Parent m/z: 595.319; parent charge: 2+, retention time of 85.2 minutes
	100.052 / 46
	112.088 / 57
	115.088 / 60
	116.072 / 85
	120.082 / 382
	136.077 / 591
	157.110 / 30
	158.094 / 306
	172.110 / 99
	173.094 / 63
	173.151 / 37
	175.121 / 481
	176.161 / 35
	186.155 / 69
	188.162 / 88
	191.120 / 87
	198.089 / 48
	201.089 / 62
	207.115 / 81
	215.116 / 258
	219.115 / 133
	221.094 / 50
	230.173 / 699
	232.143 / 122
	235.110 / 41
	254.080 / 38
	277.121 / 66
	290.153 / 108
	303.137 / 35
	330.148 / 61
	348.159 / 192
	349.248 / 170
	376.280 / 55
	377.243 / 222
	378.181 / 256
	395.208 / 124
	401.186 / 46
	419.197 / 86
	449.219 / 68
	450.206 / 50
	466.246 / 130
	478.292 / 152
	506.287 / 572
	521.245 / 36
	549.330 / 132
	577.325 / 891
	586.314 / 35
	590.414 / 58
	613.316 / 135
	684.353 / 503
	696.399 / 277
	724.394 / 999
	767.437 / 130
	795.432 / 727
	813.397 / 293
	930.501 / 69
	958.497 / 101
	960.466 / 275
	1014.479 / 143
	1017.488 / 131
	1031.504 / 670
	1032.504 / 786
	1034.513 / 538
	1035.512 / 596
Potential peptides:
* (tmt)-FEAFAYGR [99%]
Chemical formula: C54[13C]4H81N12[15N]O14
Theoretical neutral mass: 1188.6130 Da
Share of listed intensity explained: 71%
Bonds covered: 7 of 7
Organism: Desulfitobacterium hafniense
Measured neutral mass: 1188.623 Da
Order not shown by the fragments: none
Identified fragments: 175.12 is y1; 232.14 is y2; 395.21 is y3; 466.25 is y4; 613.32 is y5; 684.35 is y6; 813.40 is y7; 377.24 is b1; 506.29 is b2; 577.33 is b3; 724.39 is b4; 795.43 is b5; 958.50 is b6; 157.11 is y1-H2O; 158.09 is y1-NH3; 215.12 is y2-NH3; 378.18 is y3-NH3; 449.22 is y4-NH3; 349.25 is a1; 478.29 is a2; 549.33 is a3; 696.40 is a4; 767.44 is a5; 930.50 is a6; 586.31 is prec-H2O^2+; 173.09 is int EA-CO; 191.12 is int AF-CO; 201.09 is int EA; 207.12 is int AY-CO; 219.12 is int AF; 221.09 is int YG; 235.11 is int AY; 290.15 is int AFA; 330.15 is int EAF-H2O; 348.16 is int EAF; 419.20 is int EAFA; 112.09 is imm(R-NH3); 120.08 is imm(F); 136.08 is imm(Y); 230.17 is tag ion

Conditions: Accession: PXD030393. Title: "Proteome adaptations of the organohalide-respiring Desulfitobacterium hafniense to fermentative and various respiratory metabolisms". Derived from Desulfitobacterium hafniense DCB-2. Experimental condition: strain: DCB-2; material: cells; extract: OFF-Gel peptide fraction; fraction: 07. The digest was prepared with trypsin. Fragmentation by HCD; spectra measured on Orbitrap Fusion Lumos.